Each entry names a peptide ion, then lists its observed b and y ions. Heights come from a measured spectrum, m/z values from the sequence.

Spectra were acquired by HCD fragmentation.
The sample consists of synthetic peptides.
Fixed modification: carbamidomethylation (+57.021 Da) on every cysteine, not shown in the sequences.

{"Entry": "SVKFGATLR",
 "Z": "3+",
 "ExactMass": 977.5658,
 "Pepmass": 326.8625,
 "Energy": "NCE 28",
 "m_z": [144.605,175.119,187.108,195.129,230.648,260.150,288.203,315.203,332.692,389.251,396.740,446.274,460.288,462.271,517.309,519.293,590.330,664.378,792.473],
 "intensity": [1,31,10,7,1,1,49,1,1,76,44,3,14,4,65,18,5,100,2],
 "ion": ["y2²⁺","y1","b2","y3²⁺","y4²⁺","b5²⁺","y2","b3","y6²⁺","y3","y7²⁺","y8²⁺","y4","b4","y5","b5","b6","y6","y7"]}

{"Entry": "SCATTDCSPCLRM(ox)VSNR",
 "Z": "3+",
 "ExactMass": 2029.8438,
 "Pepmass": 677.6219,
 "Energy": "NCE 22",
 "m_z": [248.070,319.107,420.155,574.787,618.303,636.229,698.318,755.832,806.355,856.879,892.398],
 "intensity": [38,18,9,8,6,2,16,23,41,63,100],
 "ion": ["b2","b3","b4","y9²⁺","y10²⁺","b6","y11²⁺","y12²⁺","y13²⁺","y14²⁺","y15²⁺"]}

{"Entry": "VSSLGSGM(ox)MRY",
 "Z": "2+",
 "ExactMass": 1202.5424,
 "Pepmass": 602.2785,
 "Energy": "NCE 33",
 "m_z": [182.081,187.108,274.140,338.182,380.659,387.224,409.170,444.245,465.712,469.223,509.228,616.258,673.280,735.334,760.312,817.333,930.417,1017.449,1022.476,1104.481],
 "intensity": [12,19,8,3,1,1,1,1,4,6,1,3,17,2,25,100,14,18,2,10],
 "ion": ["y1","b2","b3","y2","y6²⁺","b4","y7²⁺","b5","y8²⁺","y3","y9²⁺","y4","y5","b8","y6","y7","y8","y9","b10","y10"]}

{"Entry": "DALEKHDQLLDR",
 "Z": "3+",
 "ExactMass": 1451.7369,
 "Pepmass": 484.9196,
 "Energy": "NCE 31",
 "m_z": [175.119,187.071,202.119,258.661,290.146,300.155,347.680,403.230,405.193,429.198,448.733,469.222,512.780,516.314,525.764,557.293,577.302,582.306,633.844,644.373,669.362,694.352,759.400,809.379,896.458,1024.553],
 "intensity": [66,60,1,1,21,11,6,58,7,2,100,7,62,61,3,5,62,7,84,47,11,2,66,6,58,5],
 "ion": ["y1","b2","y3²⁺","y4²⁺","y2","b3","b6²⁺","y3","b7²⁺","b4","y7²⁺","b8²⁺","y8²⁺","y4","b9²⁺","b5","y9²⁺","b10²⁺","y10²⁺","y5","y11²⁺","b6","y6","b7","y7","y8"]}

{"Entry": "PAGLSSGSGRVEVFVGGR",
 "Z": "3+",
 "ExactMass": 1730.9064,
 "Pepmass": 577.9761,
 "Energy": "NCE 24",
 "m_z": [169.097,175.119,226.119,289.162,339.203,388.230,426.235,435.725,485.259,535.299,538.304,549.781,570.288,581.820,599.315,610.331,634.367,653.847,672.849,697.363,753.905,782.416,817.934],
 "intensity": [24,3,15,2,20,2,12,2,2,4,3,5,1,4,3,19,4,47,4,91,13,100,54],
 "ion": ["b2","y1","b3","y3","b4","y4","b5","b10²⁺","b11²⁺","y5","y10²⁺","b12²⁺","b7","y11²⁺","b13²⁺","y12²⁺","y6","y13²⁺","b14²⁺","y14²⁺","y15²⁺","y16²⁺","y17²⁺"]}

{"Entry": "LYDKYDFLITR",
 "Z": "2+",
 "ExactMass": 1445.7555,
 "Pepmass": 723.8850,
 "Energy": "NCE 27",
 "m_z": [175.119,276.167,277.155,389.251,392.182,502.335,520.277,528.298,585.811,586.305,649.403,667.343,683.340,764.430,798.367,927.493,945.435,1055.588,1058.519,1170.615,1171.603],
 "intensity": [7,10,15,9,17,9,11,25,57,24,28,45,14,50,12,100,2,17,6,48,22],
 "ion": ["y1","y2","b2","y3","b3","y4","b4","y8²⁺","y9²⁺","b9²⁺","y5","y10²⁺","b5","y6","b6","y7","b7","y8","b8","y9","b9"]}